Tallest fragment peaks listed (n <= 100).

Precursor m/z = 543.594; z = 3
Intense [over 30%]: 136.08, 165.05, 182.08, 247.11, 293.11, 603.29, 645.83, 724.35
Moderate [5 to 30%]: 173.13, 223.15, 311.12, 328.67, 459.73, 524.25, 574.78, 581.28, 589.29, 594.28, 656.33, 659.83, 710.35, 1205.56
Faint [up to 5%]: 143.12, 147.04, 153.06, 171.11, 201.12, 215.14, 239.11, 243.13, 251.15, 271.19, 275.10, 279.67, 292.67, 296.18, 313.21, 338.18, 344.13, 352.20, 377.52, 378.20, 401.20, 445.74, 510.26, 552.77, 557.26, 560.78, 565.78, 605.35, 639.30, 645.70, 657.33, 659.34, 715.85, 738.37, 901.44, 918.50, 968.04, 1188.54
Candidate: RRPMDVYETGIEY
Conf.: 0.99
Formula: C71H109N19O23S | Calculated mass: 1627.7664 Da | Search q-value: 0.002 | Neutral mass: 1627.760 Da
Fragment matches:
- b10++, 603.29
- y1+, 182.08
- y2-H2O+, 293.11
- Imm-Y, 136.08
- b12++, 724.35
- b11++, 659.83
- b5++, 328.67
- b8++, 524.25
- b10-H2O++, 594.28
- b5+, 656.33
- b10+, 1205.56
- b9++, 574.78
- y2+, 311.12
- b7++, 459.73
- internal-GI-CO, 143.12
- b9-H2O++, 565.78
- b2+, 313.21
- b10-NH3+, 1188.54
- b5-NH3+, 639.30
- internal-IE, 243.13
- b6++, 378.20
- b6-NH3+, 738.37
- internal-GI, 171.11
- b7-NH3+, 901.44
- b2-NH3+, 296.18
- internal-IE-CO, 215.14
- internal-ETGI, 401.20
- internal-PMD, 344.13

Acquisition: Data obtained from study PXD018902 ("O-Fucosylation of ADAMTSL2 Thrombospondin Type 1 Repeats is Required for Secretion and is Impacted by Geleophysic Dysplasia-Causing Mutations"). Organism(s): Mus musculus. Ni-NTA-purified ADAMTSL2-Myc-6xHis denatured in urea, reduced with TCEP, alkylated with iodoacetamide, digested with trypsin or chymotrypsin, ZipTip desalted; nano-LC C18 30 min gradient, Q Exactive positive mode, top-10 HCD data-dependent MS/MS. Experimental condition: strain: HEK293T (expression host); material: purified recombinant ADAMTSL2-Myc-6xHis protein. Protease: chymotrypsin. Fragmentation was carried out by HCD, with Q Exactive as the instrument.